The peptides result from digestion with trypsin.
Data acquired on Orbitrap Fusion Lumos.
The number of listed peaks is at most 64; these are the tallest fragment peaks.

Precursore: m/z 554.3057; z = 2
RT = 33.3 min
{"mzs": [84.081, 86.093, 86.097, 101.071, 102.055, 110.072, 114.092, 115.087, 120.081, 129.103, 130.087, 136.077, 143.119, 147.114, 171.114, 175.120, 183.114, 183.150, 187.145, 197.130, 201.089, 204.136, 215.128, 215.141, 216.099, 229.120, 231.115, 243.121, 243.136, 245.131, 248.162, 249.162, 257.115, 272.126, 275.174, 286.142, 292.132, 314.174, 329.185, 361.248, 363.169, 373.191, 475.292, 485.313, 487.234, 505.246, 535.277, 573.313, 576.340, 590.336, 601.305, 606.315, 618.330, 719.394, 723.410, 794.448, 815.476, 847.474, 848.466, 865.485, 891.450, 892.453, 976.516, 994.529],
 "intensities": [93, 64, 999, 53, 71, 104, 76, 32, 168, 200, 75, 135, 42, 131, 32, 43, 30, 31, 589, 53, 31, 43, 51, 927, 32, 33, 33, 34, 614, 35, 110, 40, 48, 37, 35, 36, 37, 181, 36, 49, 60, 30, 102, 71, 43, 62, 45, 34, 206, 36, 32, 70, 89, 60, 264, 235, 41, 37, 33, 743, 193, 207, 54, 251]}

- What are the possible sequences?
  IEAAFTNITK
Estimated confidence: firm, 99%

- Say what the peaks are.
  147.114: y1
248.162: y2
361.248: y3
475.292: y4
576.340: y5
723.410: y6
794.448: y7
865.485: y8
994.529: y9
243.136: b2
314.174: b3
129.103: y1-H2O
130.087: y1-NH3
847.474: y8-H2O
848.466: y8-NH3
976.516: y9-H2O
215.141: a2
201.089: EA internal
216.099: TN internal
272.126: EAA internal
329.185: TNI internal
363.169: FTN internal
84.081: imm. K-NH3
86.097: imm. L/I
102.055: imm. E
120.081: imm. F

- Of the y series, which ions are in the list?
  y1, y2, y3, y4, y5, y6, y7, y8 and y9.

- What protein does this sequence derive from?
  7-cyano-7-deazaguanine synthase (queC, A0A3R8HMV7), residues 154 to 163.